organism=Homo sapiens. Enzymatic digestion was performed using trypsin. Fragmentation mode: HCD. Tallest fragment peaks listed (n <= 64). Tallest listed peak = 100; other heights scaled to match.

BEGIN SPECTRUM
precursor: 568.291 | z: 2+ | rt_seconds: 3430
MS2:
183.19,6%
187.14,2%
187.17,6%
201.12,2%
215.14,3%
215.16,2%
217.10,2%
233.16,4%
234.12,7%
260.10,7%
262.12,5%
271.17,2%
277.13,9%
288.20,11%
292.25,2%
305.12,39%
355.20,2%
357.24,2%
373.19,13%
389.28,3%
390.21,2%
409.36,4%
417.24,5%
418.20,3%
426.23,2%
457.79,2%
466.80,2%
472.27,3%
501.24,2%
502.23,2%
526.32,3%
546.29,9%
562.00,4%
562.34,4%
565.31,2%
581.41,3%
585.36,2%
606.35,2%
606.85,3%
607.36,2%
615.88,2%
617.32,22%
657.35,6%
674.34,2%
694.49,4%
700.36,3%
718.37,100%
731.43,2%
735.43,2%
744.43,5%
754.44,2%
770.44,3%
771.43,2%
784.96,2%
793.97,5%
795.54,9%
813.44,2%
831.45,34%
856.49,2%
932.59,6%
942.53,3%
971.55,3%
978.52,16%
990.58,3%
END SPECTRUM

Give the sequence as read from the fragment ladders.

Precursor m/z 568.291, charge 2+, neutral mass 1134.567 Da.

y series read C-terminus first; origin at water plus a proton (19.018):
y2 288.20: +269.18 = possibly L/I + R (order not shown)
y3 417.24: +129.04 = E
y4 546.29: +129.05 = E
y5 617.32: +71.03 = A
y6 718.37: +101.05 = T
y7 831.45: +113.08 = L/I
y8 978.52: +147.07 = F
From the last y ion to the intact peptide (MH+): 157.05 = N with the terminal +43.01

b ladder from the N-terminus, baseline proton = 1.007:
b(n) 305.12: +304.11 = an open gap
b(n) 418.20: +113.08 = L/I

What the steps support is [Carbamyl]-NFLTAEE<gap 269.18>; they leave the rest open. L is written for L/I.

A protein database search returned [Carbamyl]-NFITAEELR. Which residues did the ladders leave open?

269.18 = LR (calculated 269.185)
The peptide's calculated mass is 1134.567 Da.

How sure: very high, 99%
Fragment annotation: 187.14 int. IT-CO, 215.14 int. IT, 271.17 y2-NH3, 277.13 a2, 288.20 y2, 305.12 b2, 390.21 a3, 417.24 y3, 418.20 b3, 501.24 b4-H2O, 502.23 b4-NH3, 546.29 y4, 617.32 y5, 700.36 y6-H2O, 718.37 y6, 813.44 y7-H2O, 831.45 y7, 978.52 y8